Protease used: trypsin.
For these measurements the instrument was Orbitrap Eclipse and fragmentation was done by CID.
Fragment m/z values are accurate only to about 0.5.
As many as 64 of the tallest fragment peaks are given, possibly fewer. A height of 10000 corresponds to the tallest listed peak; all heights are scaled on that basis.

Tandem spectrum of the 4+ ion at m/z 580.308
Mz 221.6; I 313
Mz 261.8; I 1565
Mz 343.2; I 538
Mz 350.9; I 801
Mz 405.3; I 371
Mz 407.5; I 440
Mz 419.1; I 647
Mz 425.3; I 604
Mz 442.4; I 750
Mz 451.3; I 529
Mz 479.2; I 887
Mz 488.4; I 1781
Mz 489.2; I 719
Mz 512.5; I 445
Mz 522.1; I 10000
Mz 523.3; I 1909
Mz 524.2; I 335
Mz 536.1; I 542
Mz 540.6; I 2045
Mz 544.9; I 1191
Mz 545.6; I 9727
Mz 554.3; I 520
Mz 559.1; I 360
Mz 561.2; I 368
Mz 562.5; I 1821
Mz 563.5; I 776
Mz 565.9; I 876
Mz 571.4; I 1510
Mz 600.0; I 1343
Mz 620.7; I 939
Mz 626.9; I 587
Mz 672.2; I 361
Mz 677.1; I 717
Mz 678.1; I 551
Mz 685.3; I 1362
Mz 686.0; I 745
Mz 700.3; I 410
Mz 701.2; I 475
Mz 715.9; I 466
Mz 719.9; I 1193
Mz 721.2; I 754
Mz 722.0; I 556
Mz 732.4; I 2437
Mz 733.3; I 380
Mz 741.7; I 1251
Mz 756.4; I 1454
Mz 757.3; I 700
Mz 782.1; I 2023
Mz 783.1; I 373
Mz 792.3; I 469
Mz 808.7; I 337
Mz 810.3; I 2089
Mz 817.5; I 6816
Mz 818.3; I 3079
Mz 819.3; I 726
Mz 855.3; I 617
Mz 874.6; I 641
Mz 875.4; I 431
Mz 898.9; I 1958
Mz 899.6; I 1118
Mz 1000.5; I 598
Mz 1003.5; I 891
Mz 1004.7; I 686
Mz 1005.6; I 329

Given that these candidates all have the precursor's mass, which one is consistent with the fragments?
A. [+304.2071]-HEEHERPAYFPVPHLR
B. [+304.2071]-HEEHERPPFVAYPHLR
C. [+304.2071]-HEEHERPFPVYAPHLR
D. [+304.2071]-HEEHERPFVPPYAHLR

B, which is [+304.2071]-HEEHERPPFVAYPHLR. b and y ions that find a matching peak: 20 for A, 28 for B, 24 for C and 21 for D.

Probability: 0.99
Peak annotations:
- y4(2+), 261.8
- b3(2+), 350.9
- y3, 425.3
- b1, 442.4
- y4, 522.1
- b11(3+), 545.6
- b2, 571.4
- y5, 685.3
- b3, 700.3
- b9(2+) or y12-18(2+), 732.4
- y12(2+), 741.7
- y6, 756.4
- y6 13C, 757.3
- b10(2+), 782.1
- y13(2+), 810.3
- b11(2+), 817.5
- y7, 855.3
- y14(2+), 874.6
- b12(2+), 898.9